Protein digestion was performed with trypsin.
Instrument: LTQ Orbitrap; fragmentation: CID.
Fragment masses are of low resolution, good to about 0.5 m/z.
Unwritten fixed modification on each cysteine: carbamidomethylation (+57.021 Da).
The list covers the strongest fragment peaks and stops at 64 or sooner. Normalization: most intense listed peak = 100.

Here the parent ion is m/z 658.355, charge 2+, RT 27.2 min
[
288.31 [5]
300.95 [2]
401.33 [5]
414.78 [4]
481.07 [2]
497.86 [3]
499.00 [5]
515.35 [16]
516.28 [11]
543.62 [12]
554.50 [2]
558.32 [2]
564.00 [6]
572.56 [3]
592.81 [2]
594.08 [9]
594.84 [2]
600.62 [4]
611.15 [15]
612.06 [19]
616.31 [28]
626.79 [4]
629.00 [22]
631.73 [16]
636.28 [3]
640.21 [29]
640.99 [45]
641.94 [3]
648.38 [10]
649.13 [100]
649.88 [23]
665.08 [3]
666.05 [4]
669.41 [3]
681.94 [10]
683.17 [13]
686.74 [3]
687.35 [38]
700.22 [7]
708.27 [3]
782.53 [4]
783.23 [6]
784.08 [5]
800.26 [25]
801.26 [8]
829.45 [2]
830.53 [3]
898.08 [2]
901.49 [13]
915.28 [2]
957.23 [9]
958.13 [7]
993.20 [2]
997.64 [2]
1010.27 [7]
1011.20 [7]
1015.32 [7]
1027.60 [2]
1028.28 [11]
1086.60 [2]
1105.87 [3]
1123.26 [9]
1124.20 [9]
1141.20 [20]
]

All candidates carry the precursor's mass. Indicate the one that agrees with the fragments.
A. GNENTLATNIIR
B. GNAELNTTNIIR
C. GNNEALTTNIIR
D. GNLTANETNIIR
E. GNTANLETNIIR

Best fit: A
Number of matched b and y ions: 17 for A, 10 for B, 13 for C, 11 for D and 10 for E.

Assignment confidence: 99%
Ion assignments:
m/z 288.31: y2
m/z 401.33: y3
m/z 515.35: y4
m/z 616.31: y5
m/z 687.35: y6
m/z 800.26: y7
m/z 901.49: y8
m/z 300.95: b3
m/z 629.00: b6
m/z 700.22: b7
m/z 915.28: b9
m/z 1028.28: b10
m/z 669.41: y6-H2O
m/z 782.53: y7-H2O
m/z 997.64: y9-H2O
m/z 499.00: b5-NH3
m/z 611.15: b6-H2O
m/z 612.06: b6-NH3
m/z 683.17: b7-NH3
m/z 783.23: b8-H2O
m/z 1010.27: b10-H2O
m/z 649.13: parent-H2O^2+